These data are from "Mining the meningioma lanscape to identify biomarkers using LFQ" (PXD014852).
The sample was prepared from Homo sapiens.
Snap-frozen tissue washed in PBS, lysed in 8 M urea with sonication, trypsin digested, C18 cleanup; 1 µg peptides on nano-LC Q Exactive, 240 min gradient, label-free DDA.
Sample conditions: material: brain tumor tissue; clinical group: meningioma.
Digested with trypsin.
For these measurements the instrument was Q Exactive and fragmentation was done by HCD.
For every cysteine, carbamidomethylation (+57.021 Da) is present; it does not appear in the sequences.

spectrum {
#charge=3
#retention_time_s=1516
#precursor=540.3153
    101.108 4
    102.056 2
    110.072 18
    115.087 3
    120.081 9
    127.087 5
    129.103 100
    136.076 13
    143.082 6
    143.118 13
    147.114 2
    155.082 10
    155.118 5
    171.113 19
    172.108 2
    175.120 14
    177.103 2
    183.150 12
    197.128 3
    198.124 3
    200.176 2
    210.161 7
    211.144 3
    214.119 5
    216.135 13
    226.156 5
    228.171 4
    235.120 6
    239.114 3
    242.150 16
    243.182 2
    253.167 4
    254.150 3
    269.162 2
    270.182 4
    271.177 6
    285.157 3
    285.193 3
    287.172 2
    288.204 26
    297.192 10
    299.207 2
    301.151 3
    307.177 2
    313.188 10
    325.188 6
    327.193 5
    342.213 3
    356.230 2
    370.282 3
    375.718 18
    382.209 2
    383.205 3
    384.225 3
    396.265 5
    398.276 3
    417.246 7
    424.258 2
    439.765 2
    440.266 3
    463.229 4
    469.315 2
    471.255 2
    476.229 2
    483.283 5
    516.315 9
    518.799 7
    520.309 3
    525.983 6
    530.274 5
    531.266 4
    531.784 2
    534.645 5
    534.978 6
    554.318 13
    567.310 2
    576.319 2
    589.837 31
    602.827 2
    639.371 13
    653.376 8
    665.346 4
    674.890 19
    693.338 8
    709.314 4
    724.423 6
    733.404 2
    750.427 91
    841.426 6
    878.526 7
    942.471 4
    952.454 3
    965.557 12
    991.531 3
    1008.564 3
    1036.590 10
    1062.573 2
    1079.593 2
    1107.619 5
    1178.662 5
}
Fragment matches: 175.120 -> y1 +R, 288.204 -> y2 +I, 417.246 -> y3 +E, 516.315 -> y4 +V, 653.376 -> y5 +H, 327.193 -> y5^2+, 750.427 -> y6 +P, 375.718 -> y6^2+, 878.526 -> y7 +K, 439.765 -> y7^2+, 965.557 -> y8 +S, 483.283 -> y8^2+, 1036.590 -> y9 +A, 518.799 -> y9^2+, 554.318 -> y10^2+ +A, 1178.662 -> y11 +A, 589.837 -> y11^2+, 639.371 -> y12^2+ +V, 674.890 -> y13^2+ +A, 724.423 -> y14^2+ +V, 172.108 -> b1 +[Carbamyl]-K, 271.177 -> b2 +V, 342.213 -> b3 +A, 733.404 -> y6-NH3, 253.167 -> b2-H2O, 254.150 -> b2-NH3, 127.087 -> b2-H2O^2+, 325.188 -> b3-NH3, 424.258 -> b4-NH3, 243.182 -> a2, 534.645 -> parent-NH3^3+, 115.087 -> int. AA-CO, 143.082 -> int. AA, 143.118 -> int. VA-CO, 171.113 -> int. VA, 198.124 -> int. SK-H2O, 214.119 -> int. AAA, 216.135 -> int. SK, 226.156 -> int. KP, 235.120 -> int. PH, 242.150 -> int. AVA, 269.162 -> int. ASK-H2O, 270.182 -> int. VAV, 287.172 -> int. ASK, 301.151 -> int. AAAS, 313.188 -> int. SKP, 384.225 -> int. ASKP, 463.229 -> int. PHVE, 576.319 -> int. PHVEI, 101.108 -> immonium K, 102.056 -> immonium E, 110.072 -> immonium H, 534.978 -> parent-NH3^3+ isotope
Peptide call: [Carbamyl]-KVAVAAASKPHVEIR
How sure: fairly high
PTMs: carbamylation on the N-terminus | Calculated mass: 1617.9315 Da | Matched intensity: 63% | Backbone bonds with an ion: 14 of 14 | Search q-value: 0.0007 | Protein: Cellular retinoic acid-binding protein 1 (CRABP1, P29762) | Neutral mass: 1617.924 Da | Order not fixed by the main ion series: none